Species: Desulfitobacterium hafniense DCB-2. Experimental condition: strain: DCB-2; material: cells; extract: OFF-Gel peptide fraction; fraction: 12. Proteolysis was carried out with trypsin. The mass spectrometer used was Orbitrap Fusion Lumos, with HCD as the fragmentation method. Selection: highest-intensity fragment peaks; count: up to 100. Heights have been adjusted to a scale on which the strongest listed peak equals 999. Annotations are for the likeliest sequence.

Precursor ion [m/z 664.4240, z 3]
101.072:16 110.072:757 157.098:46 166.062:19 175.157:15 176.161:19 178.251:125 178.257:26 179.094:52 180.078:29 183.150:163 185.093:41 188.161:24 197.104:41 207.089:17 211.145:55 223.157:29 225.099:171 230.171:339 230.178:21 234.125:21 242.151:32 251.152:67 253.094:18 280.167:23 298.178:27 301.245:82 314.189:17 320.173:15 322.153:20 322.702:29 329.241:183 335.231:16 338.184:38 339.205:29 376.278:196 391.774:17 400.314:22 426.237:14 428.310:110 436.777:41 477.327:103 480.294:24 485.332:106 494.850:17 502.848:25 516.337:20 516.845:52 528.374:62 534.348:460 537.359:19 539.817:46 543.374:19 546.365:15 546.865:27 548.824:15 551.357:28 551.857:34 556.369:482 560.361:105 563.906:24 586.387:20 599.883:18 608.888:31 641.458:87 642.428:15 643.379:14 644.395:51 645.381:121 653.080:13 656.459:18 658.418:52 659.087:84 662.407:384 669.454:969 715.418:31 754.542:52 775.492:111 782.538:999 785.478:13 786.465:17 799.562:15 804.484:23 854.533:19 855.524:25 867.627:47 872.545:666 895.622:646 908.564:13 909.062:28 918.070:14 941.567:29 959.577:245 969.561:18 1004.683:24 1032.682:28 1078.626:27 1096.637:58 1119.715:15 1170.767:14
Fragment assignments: 782.538 -> b6, 669.454 -> b5, 110.072 -> Imm-H, 872.545 -> y6, 895.622 -> b7, 556.369 -> b4, 534.348 -> y3, 662.407 -> y4, 230.171 -> intact tag, 959.577 -> y7, 376.278 -> y1, 329.241 -> b1, 225.099 -> internal HS, 183.150 -> internal PI-CO, 645.381 -> y4-NH3, 775.492 -> y5, 428.310 -> b2, 485.332 -> b3, 560.361 -> b9^2+, 477.327 -> y2, 641.458 -> a5, 301.245 -> a1, 251.152 -> internal LH, 528.374 -> a4, 1096.637 -> y8, 211.145 -> internal PI, 516.845 -> b8^2+, 658.418 -> p-H2O^3+, 754.542 -> a6, 644.395 -> y4-H2O, 867.627 -> a7, 539.817 -> y8-H2O^2+, 157.098 -> internal VG, 197.104 -> internal HS-CO, 185.093 -> internal SP, 436.777 -> y6^2+, 338.184 -> internal LHS, 551.857 -> b9-H2O^2+ 13C, 242.151 -> internal IQ, 608.888 -> b10^2+, 941.567 -> y7-H2O, 322.702 -> y4-H2O^2+, 339.205 -> internal PIQ, 223.157 -> internal LH-CO, 551.357 -> b9-H2O^2+, 1032.682 -> b8, 1078.626 -> y8-H2O, 298.178 -> internal SPI, 855.524 -> y6-NH3, 480.294 -> y7^2+, 1004.683 -> a8, 280.167 -> internal SPI-H2O, 400.314 -> a2, 516.337 -> y3-H2O, 322.153 -> internal HSP, 854.533 -> y6-H2O, 599.883 -> b10-H2O^2+, 207.089 -> internal HS-H2O, 101.072 -> Imm-Q, 1119.715 -> b9, 548.824 -> y8^2+, 320.173 -> internal LHS-H2O, 426.237 -> internal SPIQ
Best match: (+229.16)-VVGALLLHSPIQGTK(+229.16)
Posterior probability: 0.99
Modified residues: a TMT 6/10/11-plex tag on the N-terminus and a TMT 6/10/11-plex tag on K15 | Chemical formula: C86[13C]8H161N21[15N]2O23 | Calculated mass: 1990.2345 Da | Explained intensity: 91% | Bond coverage: 14 of 14 | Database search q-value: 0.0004 | Protein's organism: Desulfitobacterium hafniense | Neutral mass: 1990.250 Da | Residues the ladder does not order: none